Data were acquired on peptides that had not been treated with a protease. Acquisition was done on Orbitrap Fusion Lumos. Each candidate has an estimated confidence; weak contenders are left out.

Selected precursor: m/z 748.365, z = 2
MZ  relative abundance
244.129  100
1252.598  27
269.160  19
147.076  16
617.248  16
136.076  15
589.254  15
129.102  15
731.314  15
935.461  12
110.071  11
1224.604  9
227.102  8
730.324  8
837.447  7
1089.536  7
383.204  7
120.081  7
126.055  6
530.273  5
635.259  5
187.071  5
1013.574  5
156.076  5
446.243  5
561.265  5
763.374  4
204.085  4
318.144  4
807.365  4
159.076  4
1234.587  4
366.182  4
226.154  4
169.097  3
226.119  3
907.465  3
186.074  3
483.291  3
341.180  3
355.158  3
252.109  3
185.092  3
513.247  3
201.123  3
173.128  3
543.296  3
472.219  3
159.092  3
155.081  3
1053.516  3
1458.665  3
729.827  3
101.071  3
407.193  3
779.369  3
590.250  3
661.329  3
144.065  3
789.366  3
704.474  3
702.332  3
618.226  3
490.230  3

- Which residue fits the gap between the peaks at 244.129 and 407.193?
  The spacing comes out at 163.064. That corresponds to tyrosine (Y), residue mass 163.063.

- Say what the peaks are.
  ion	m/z
y2	244.129
b12	1252.598
y1	147.076
immonium Y	136.076
b9	935.461
a12	1224.604
y2-NH3	227.102
b11	1089.536
immonium F	120.081
b4	446.243
y5	561.265
internal PGY	318.144
b12-H2O	1234.587
b2	226.154
y2-H2O	226.119
a9	907.465
b5	543.296
internal PGYPG	472.219
internal PG	155.081
immonium Q	101.071
y3	407.193
internal PGSTF	490.230

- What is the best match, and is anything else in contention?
  KPGYPGSTFPGYPQ, 99%

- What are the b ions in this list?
  b2, b4, b5, b9, b11 and b12.

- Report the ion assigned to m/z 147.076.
  It is y1 at m/z 147.076: the last residue (Q), charge 1+.

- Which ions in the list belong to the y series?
  y1, y2, y3 and y5.

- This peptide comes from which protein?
  Collagen alpha-2(IV) chain-like (LOC103514658, A0A3Q0J9H3), residues 694 to 707; it is shared, with other genes numbering 1.